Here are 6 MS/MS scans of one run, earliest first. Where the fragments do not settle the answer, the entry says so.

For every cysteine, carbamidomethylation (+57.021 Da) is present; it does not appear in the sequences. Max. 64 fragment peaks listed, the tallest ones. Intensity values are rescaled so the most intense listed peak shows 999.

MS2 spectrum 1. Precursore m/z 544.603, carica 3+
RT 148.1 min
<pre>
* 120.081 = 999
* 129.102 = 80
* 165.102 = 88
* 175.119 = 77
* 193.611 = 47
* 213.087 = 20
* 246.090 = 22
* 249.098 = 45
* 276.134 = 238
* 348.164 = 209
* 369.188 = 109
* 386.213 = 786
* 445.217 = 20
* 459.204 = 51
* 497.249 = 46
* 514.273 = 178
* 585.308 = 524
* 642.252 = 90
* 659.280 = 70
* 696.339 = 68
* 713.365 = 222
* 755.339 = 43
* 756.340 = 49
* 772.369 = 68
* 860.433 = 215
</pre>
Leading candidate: MNANDLIFQAQPGGR (prob. 99%)
Elemental formula: C69H110N22O22S
Monoisotopic mass: 1630.7886 Da
From protein: 3-phosphoshikimate 1-carboxyvinyltransferase (aroA, Q88M05)
Observed mass: 1630.787 Da
Specificity: one end was not made by the enzyme
Order taken from the database: M1-N2, A3-L6, P12-G14
Fragment annotation: 120.081 immonium F; 175.119 y(1); 193.611 y(4)^2; 246.090 b(2); 276.134 int(FQ); 369.188 y(4)-NH3; 386.213 y(4); 497.249 y(5)-NH3; 514.273 y(5); 585.308 y(6); 642.252 b(6)-NH3; 659.280 b(6); 696.339 y(7)-NH3; 713.365 y(7); 755.339 b(7)-NH3; 772.369 b(7); 860.433 y(8)

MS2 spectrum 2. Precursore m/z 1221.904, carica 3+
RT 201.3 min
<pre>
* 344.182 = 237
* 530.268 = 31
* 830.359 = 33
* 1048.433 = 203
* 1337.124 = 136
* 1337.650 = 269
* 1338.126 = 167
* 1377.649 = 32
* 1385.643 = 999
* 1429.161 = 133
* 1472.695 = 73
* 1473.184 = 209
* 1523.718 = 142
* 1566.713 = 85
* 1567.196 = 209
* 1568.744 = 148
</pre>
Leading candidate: TLEWSTSSPPPFYNFAHMPEKVGLDCWHEAK with an M+2 precursor (prob. 90%)
Elemental formula: C168H237N41O48S2
Monoisotopic mass: 3660.6806 Da
From protein: Cytochrome bo(3) ubiquinol oxidase subunit 1 (cyoB, Q88PN6)
Observed mass: 3662.690 Da (M+2 peak)
Order taken from the database: T1-E3, S5-T6, P10-M18, P19-D25, C26-K31
Fragment annotation: 344.182 b(3); 530.268 b(4); 830.359 y(6); 1337.124 y(22)^2; 1385.643 y(23)^2; 1429.161 y(24)^2; 1472.695 y(25)^2; 1566.713 y(27)^2; 1568.744 y(13)

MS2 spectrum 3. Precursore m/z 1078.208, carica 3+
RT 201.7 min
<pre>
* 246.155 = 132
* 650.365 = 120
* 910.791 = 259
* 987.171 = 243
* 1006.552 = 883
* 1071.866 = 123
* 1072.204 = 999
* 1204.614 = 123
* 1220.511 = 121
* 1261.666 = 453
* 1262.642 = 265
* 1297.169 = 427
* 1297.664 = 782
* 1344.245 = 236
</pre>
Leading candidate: SWVEHANGHSDFPLQNLPLGIFSRPGEAR with an M+1 precursor (prob. 60%)
Observed mass: 3231.602 Da (M+1 peak)
Fragment annotation: 246.155 y(2); 650.365 y(12)^2; 1006.552 y(18)^2; 1071.866 p-H2O^3; 1072.204 p-NH3^3; 1204.614 y(22)^2; 1220.511 b(11); 1261.666 y(23)^2; 1297.169 y(24)^2; 1297.664 y(24)^2 M+1

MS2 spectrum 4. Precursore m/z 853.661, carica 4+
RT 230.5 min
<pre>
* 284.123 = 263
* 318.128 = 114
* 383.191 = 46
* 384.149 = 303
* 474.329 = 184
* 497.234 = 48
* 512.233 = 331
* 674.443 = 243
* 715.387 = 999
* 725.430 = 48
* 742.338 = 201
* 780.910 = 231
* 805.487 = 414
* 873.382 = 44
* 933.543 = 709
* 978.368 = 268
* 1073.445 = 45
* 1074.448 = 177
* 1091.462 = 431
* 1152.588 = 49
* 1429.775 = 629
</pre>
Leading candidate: TTDVTGNCELPEGVEM[Oxidation]VMPGDNIQMTVTLIK with an M+3 precursor (prob. 80%) or TTDVTGNCELPEGVEMVM[Oxidation]PGDNIQMTVTLIK with an M+3 precursor (prob. 10%)
The fragments leave the site open.
Observed mass: 3410.615 Da (M+3 peak)
Fragment annotation (best match): 284.123 int(PEG); 318.128 b(3); 383.191 int(PEGV); 384.149 int(PGDN); 474.329 y(4); 497.234 int(PGDNI); 512.233 int(PEGVE); 674.443 y(6); 715.387 y(13)^2; 780.910 y(14)^2; 805.487 y(7); 933.543 y(8); 978.368 b(9); 1073.445 b(10)-H2O; 1074.448 b(10)-NH3; 1091.462 b(10); 1429.775 y(13)

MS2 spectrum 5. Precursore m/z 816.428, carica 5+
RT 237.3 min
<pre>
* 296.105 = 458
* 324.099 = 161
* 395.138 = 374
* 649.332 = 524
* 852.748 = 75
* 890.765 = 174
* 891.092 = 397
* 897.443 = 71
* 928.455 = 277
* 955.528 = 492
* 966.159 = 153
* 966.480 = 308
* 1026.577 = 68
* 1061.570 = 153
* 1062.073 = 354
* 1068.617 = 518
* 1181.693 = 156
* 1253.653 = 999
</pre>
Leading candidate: MTSTPKPLVLIILDGFGHSDIPEHN[Deamidated]AIFAANKPVYDR (prob. 20%) or MTSTPKPLVLIILDGFGHSDIPEHNAIFAAN[Deamidated]KPVYDR (prob. 20%) or MTSTPKPLVLIILDGFGHSDIPEHNAIFAANKPVYDR with an M+1 precursor (prob. 15%)
Observed mass: 4077.104 Da
Fragment annotation (best match): 649.332 y(5); 852.748 y(23)^3; 891.092 y(24)^3; 955.528 b(9); 966.480 y(26)^3; 1062.073 b(20)^2; 1068.617 b(10); 1181.693 b(11)

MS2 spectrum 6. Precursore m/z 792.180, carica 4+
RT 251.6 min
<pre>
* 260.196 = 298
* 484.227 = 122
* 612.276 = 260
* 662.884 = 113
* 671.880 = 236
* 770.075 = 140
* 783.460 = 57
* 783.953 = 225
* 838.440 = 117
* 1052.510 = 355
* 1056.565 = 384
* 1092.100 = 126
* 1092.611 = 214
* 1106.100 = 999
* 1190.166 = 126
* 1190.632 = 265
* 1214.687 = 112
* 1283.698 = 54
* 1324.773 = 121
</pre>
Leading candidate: DGIRPQAQADLTDLPRPPLGVPAWEQLLP with an M+2 precursor (prob. 60%)
Observed mass: 3164.691 Da (M+2 peak)
Fragment annotation: 612.276 int(PAWEQ); 770.075 b(22)^3; 838.440 y(7)-H2O; 1052.510 b(10); 1056.565 b(20)^2; 1106.100 b(21)^2; 1190.166 b(23)^2

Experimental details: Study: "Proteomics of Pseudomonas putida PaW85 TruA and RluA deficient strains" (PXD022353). Organism of origin: Pseudomonas putida KT2440. The study asks how loss of the tRNA pseudouridine synthases TruA or RluA changes the proteome of Pseudomonas putida, in relation to an elevated mutation frequency. Wild-type, truA deletion and rluA deletion strains were grown in three independent cultures each to mid-log phase and compared by label-free whole-cell proteomics. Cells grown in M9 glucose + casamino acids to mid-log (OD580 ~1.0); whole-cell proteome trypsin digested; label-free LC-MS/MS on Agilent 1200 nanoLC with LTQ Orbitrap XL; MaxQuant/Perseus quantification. Experimental condition: strain: PaW85 (KT2440 isogenic); material: whole cells; genotype: truA deletion; medium: M9 glucose + casamino acids; time: mid-log phase. Proteolytic enzyme: trypsin. Measured on LTQ Orbitrap XL.